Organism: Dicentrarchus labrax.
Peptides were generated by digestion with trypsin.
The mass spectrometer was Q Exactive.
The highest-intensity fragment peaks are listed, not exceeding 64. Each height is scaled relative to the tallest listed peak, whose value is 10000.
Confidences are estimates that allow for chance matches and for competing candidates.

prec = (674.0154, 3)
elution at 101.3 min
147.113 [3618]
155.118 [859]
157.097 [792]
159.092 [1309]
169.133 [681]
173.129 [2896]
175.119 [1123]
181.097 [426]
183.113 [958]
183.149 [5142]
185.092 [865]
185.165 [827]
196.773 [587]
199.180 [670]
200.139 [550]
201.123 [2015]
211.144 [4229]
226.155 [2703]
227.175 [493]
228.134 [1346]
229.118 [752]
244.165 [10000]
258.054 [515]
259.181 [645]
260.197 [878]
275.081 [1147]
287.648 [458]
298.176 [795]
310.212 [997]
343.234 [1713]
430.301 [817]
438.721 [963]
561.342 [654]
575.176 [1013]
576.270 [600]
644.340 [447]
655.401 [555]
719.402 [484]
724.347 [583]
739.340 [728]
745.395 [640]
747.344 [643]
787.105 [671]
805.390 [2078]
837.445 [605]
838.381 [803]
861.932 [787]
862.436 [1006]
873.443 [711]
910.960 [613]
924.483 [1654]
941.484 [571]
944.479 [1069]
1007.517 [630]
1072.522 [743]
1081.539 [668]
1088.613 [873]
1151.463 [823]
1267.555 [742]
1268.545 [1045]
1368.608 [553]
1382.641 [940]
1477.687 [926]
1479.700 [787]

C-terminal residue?
K, lysine.

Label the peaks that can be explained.
147.11 y1; 244.17 y2; 343.23 y3; 644.34 y5; 873.44 y7; 944.48 y8; 1081.54 y9; 1382.64 y11; 805.39 y13^2; 861.93 y14^2; 201.12 b2; 298.18 b3; 226.16 y2-H2O; 747.34 y12-NH3^2; 183.11 b2-H2O; 173.13 a2; 157.10 int(SP-CO); 183.15 int(PL-CO); 185.09 int(SP); 200.14 int(VQ-CO); 211.14 int(PL); 228.13 int(VQ); 310.21 int(PLV); 159.09 imm(W); 862.44 y14^2+i

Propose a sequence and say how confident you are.
ISPLVQWDHAQTWDVPK, probability 99%